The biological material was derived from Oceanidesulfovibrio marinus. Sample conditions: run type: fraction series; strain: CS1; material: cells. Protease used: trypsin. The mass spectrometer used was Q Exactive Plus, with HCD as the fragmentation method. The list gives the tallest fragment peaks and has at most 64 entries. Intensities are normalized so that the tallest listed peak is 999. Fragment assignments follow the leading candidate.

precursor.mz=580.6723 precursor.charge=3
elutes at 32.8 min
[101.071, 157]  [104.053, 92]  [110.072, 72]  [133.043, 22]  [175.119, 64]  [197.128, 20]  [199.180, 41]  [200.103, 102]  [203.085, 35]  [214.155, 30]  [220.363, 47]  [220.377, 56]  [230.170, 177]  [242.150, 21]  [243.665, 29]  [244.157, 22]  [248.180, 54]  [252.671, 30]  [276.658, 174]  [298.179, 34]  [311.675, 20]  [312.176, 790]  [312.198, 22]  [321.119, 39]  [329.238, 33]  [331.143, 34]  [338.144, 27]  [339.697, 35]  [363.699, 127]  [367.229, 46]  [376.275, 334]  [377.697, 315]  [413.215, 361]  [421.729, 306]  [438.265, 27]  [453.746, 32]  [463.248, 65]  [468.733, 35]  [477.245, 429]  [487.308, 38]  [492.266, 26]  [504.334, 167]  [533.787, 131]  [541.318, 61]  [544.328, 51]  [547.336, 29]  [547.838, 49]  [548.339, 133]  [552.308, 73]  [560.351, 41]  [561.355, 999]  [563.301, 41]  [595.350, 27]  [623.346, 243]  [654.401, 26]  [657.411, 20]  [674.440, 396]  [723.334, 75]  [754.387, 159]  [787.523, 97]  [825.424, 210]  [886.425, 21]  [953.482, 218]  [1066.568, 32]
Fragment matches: 376.275 [y1+] | 504.334 [y2+] | 252.671 [y2++] | 561.355 [y3+] | 674.440 [y4+] | 787.523 [y5+] | 367.229 [b1+] | 438.265 [b2+] | 552.308 [b3+] | 276.658 [b3++] | 623.346 [b4+] | 312.176 [b4++] | 754.387 [b5+] | 377.697 [b5++] | 825.424 [b6+] | 413.215 [b6++] | 953.482 [b7+] | 477.245 [b7++] | 1066.568 [b8+] | 533.787 [b8++] | 487.308 [y2-NH3+] | 244.157 [y2-NH3++] | 544.328 [y3-NH3+] | 657.411 [y4-NH3+] | 468.733 [b7-NH3++] | 595.350 [a4+] | 200.103 [internal AQ] | 203.085 [internal AM] | 214.155 [internal QL-CO] | 242.150 [internal QL] | 331.143 [internal MAQ] | 101.071 [immonium Q] | 104.053 [immonium M] | 110.072 [immonium H] | 230.170 [intact tag]
Proposed sequence: (tmt)-HANAMAQLLGQK(tmt) - very high, 99%
Precursor mass error: +1.9 ppm
Bonds covered: 11 of 11
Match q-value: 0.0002
From protein: Threonine aldolase (DQK91_20705, A0A6P1ZE43)
Location: 258-269